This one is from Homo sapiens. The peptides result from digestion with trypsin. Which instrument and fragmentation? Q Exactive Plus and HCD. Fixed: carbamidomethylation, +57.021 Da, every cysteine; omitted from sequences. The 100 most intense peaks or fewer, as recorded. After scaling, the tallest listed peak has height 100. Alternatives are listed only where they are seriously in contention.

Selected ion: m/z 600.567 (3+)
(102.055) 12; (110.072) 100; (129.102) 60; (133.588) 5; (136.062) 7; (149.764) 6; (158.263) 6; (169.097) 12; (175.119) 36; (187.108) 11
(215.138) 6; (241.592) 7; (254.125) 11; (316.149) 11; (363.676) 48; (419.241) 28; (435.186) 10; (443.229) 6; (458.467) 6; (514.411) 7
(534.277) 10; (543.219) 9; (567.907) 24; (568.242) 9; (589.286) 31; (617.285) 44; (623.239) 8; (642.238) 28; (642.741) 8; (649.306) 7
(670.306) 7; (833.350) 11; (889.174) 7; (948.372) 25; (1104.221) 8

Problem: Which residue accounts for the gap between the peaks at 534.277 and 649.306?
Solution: The peaks are 115.029 apart, matching aspartate (D) with residue mass 115.027.

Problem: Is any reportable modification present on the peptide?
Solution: Yes, namely phosphorylation on S8.

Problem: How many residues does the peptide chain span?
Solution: It has 14 residues.

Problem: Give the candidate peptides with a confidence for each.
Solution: NRVSCHDS(ph)DDDIMR
Estimated probability: 99%

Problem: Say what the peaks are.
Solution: 110.072 (immonium H); 169.097 (VS-H2O internal); 175.119 (y1+); 187.108 (VS internal); 254.125 (b2-NH3+); 316.149 (y5-H2O++); 419.241 (y3+); 435.186 (b7++); 534.277 (y4+); 543.219 (y9-H3PO4++); 567.907 (precursor-H3PO4+++); 568.242 (precursor-H3PO4+++ 13C); 589.286 (a5+); 617.285 (b5+); 623.239 (y10-H3PO4++); 642.238 (b11-H3PO4++); 642.741 (b11-H3PO4++ 13C); 649.306 (y5+); 833.350 (y7-H3PO4+); 948.372 (y8-H3PO4+)

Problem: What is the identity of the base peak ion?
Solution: For m/z 110.072, the assignment is immonium H: the immonium ion of histidine.